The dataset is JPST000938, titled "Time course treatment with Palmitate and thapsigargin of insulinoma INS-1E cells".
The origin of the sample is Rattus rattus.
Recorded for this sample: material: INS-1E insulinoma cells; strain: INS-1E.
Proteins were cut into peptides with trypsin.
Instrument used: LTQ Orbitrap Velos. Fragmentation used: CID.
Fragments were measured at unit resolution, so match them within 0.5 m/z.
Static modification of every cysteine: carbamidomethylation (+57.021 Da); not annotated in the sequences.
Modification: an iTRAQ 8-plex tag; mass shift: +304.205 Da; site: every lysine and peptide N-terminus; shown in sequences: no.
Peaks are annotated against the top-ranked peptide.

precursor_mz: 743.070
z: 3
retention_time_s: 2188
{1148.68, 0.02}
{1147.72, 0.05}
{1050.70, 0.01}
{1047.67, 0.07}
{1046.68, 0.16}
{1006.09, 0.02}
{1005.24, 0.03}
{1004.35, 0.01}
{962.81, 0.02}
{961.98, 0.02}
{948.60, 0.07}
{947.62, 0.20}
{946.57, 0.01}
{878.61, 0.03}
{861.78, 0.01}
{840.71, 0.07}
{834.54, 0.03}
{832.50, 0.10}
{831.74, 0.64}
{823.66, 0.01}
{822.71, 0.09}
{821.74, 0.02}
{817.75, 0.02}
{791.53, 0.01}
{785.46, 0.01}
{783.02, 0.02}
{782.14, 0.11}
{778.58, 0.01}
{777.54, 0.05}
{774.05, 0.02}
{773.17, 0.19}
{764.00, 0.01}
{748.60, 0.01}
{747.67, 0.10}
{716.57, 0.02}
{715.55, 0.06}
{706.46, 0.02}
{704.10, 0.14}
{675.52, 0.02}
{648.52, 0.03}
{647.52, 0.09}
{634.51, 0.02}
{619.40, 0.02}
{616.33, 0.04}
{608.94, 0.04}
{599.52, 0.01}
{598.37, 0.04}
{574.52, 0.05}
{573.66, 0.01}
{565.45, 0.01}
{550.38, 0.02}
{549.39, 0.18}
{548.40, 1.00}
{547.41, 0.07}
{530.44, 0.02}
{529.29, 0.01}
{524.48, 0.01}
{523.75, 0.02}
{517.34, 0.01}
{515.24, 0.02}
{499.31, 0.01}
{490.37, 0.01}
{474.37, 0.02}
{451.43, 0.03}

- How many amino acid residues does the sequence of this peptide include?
  It has 17 residues.

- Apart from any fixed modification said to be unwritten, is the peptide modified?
  Negative.

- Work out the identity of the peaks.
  {"451.43": "y1+ +K", "548.40": "y2+ +P", "647.52": "y3+ +V", "878.61": "y6+ +GSS", "619.40": "b3+ +GQE", "777.54": "b5+ +SA", "834.54": "b6+ +G", "947.62": "b7+ +I", "1046.68": "b8+ +V", "1147.72": "b9+ +T", "574.52": "b9++", "675.52": "b11++ +SD", "704.10": "b12++ +G", "747.67": "b13++ +S", "840.71": "b15++ +SV", "530.44": "y2-H2O+", "608.94": "b10-H2O++", "782.14": "b14-H2O++", "831.74": "b15-H2O++", "549.39": "y2+ isotope", "648.52": "y3+ isotope", "778.58": "b5+ isotope", "948.60": "b7+ isotope", "1047.67": "b8+ isotope", "1148.68": "b9+ isotope"}

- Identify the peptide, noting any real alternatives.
  GQESAGIVTSDGSSVPK
Certainty: 99%
Other candidates: none